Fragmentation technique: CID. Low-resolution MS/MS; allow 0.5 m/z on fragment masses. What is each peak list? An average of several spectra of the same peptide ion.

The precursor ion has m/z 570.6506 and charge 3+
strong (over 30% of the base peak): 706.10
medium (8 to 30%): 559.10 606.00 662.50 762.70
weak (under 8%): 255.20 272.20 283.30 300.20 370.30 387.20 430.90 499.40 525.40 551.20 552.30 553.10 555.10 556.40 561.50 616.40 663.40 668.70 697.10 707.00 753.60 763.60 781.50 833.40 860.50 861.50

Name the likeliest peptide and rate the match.
#1 WLSIVNHPFVEQLK (0.99)

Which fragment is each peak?
a2 (272.20), b2 (300.20), y7++ (430.90), y9++ (556.40), y10++ (606.00), y11++ (662.50), y12-H2O++ (697.10), y12++ (706.10), y13-H2O++ (753.60), y13++ (762.70), y7 (860.50), y7 isotope (861.50)

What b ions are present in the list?
b2.

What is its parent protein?
Putative hydroxymethylpyrimidine/phosphomethylpyrimidine kinase 1 (SPBP8B7.17c, O94265), residues 305 to 318.